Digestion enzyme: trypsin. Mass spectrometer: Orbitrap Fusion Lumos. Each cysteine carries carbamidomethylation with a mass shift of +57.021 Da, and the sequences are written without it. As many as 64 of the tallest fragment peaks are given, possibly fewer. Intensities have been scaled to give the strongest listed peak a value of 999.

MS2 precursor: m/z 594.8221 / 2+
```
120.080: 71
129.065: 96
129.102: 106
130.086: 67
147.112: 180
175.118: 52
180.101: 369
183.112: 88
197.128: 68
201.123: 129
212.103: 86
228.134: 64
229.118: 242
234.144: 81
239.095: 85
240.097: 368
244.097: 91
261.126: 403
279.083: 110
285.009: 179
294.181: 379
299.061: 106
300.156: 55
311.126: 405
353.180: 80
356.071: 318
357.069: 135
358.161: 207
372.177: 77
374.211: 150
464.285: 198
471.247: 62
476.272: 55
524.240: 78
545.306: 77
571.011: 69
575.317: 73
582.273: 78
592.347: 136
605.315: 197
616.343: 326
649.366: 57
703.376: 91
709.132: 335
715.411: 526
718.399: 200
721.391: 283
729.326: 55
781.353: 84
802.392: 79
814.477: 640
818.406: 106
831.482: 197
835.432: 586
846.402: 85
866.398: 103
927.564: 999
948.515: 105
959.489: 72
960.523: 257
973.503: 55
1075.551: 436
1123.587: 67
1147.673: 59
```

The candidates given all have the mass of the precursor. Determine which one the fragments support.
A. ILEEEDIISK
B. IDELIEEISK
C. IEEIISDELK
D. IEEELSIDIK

B - IDELIEEISK. Ion types: b and y; matched: 4 for A, 11 for B, 3 for C and 3 for D.

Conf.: 0.99
Interpreted peaks: y1-18 (129.102); y1-17 (130.086); y1 (147.112); a2 (201.123); b2 (229.118); y2 (234.144); b3 (358.161); b4 (471.247); y4 (476.272); y5 (605.315); y6 (718.399); y7 (831.482); y8 (960.523); y9 (1075.551)